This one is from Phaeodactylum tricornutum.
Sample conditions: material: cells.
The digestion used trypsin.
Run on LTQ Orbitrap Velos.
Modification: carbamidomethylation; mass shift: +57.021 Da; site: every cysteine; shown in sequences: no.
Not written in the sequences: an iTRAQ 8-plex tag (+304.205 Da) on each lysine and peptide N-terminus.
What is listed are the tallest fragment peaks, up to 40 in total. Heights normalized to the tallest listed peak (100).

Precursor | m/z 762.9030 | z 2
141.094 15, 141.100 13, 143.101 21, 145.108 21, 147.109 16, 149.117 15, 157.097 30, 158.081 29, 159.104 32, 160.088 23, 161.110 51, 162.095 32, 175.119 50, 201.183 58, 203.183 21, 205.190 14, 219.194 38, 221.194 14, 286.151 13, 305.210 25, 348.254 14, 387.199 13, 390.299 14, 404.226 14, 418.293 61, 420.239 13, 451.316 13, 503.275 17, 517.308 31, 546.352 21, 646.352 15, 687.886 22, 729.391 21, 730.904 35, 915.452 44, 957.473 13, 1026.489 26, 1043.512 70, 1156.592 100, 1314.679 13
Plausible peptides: {"IQGEM[+15.9949]ELTQR": 0.99}
Chemical formula: C56[13C]7H109N18[15N]O22S
Monoisotopic mass: 1523.7920 Da
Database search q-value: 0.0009
Protein match: UTP-monosaccharide-1-phosphate uridylyltransferase (PHATRDRAFT_23639, B7GCG1)
Position in protein: 609-618
Precursor neutral mass: 1523.791 Da
Order taken from the database: G3-M5, T8-Q9
Marked peaks: y1 +R 175.12, y3 +TQ 404.23, y4 +L 517.31, y5 +E 646.35, b1 +I 418.29, b2 +Q 546.35, y2-NH3 286.15, y3-NH3 387.20, y6-CH4SO 729.39, y8-CH4SO 915.45, y9-CH4SO 1043.51, a1 390.30, precursor-CH4SO²⁺ 730.90, intact tag 305.21